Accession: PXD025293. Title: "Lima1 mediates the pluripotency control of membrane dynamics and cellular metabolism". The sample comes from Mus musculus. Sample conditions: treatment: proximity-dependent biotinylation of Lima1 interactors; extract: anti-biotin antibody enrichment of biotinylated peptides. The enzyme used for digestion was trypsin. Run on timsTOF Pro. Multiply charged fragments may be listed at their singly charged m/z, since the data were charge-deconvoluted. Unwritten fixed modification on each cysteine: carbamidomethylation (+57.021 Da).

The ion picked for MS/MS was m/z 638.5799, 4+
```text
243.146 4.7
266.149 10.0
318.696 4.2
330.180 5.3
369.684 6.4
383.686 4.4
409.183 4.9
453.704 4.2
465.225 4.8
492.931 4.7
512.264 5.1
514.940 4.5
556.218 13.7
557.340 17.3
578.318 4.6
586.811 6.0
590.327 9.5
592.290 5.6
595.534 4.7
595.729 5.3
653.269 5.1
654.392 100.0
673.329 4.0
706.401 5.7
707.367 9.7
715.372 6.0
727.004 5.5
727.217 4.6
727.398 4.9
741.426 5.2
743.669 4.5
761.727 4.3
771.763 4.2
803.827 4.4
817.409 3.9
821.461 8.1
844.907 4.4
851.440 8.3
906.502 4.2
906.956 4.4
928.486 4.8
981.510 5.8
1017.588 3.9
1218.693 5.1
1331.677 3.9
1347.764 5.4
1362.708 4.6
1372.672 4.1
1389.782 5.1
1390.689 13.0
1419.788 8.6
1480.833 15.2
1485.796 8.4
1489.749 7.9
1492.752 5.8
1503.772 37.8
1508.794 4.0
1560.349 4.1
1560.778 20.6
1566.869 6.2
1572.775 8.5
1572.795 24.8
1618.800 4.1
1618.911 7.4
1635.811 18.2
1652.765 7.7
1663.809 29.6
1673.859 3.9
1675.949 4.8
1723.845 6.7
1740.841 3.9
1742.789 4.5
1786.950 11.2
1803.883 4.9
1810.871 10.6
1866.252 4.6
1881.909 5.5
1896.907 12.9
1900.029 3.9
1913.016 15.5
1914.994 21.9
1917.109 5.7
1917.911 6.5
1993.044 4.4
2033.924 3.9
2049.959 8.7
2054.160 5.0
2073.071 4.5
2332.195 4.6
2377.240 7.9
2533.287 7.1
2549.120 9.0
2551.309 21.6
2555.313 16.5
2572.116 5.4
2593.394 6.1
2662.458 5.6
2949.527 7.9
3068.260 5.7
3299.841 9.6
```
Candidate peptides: {"SSPHM(+15.99)PLLIFHNICFSPANKPK": "99%"}
Error: +1.2 ppm
Share of listed intensity explained: 33%
Bonds covered: 11 of 21
From protein: Rotatin (Rttn, Q8R4Y8)
Location: 2115-2136
Order not fixed by the main ion series: P3-H4, L8-N12, A18-K22
Interpreted peaks:
y6 654.39
b13 1503.77
b14 1663.81
a14 1635.81
y5 557.34
b5 556.22
b12 1390.69
b15 1810.87
y20 2377.24
int(PHM(+15.99)PL) 592.29
y7 741.43
b6 653.27
int(IFHN) 512.26
b4 409.18
b7^2 383.69
b12-H2O 1372.67